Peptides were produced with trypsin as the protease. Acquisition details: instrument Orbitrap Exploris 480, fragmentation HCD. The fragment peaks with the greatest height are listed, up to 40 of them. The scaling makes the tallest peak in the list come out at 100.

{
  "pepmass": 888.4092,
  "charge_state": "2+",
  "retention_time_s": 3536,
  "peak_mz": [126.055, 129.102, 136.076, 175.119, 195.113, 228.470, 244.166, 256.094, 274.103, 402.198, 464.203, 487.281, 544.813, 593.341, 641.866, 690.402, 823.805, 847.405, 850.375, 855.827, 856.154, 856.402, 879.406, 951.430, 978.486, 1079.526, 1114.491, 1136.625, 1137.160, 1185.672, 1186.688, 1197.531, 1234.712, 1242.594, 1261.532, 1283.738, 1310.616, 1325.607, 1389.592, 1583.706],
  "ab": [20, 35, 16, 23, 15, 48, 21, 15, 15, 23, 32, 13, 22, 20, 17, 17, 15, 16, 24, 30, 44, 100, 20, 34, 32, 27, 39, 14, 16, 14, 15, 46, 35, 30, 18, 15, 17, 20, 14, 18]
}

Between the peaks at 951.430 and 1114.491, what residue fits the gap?
Subtraction gives 163.061, which matches the residue mass of tyrosine (Y) (163.063).

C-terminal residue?
The residue is arginine (R).

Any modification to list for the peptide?
Yes, modified as follows: oxidation on M6.

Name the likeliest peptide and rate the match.
1. KGTDIM(ox)YTGTLDCWR - 99%

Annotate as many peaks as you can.
- 175.119: y1
- 464.203: y3
- 850.375: y7
- 951.430: y8
- 1114.491: y9
- 1261.532: y10
- 402.198: b4
- 1197.531: y10-CH4SO
- 1310.616: y11-CH4SO
- 1583.706: b14-H2O
- 856.402: parent-CH4SO 2+
- 879.406: parent-H2O 2+
- 274.103: int. GTD
- 136.076: imm(Y)

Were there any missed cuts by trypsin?
Missed after K1; count 1.

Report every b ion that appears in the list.
b4.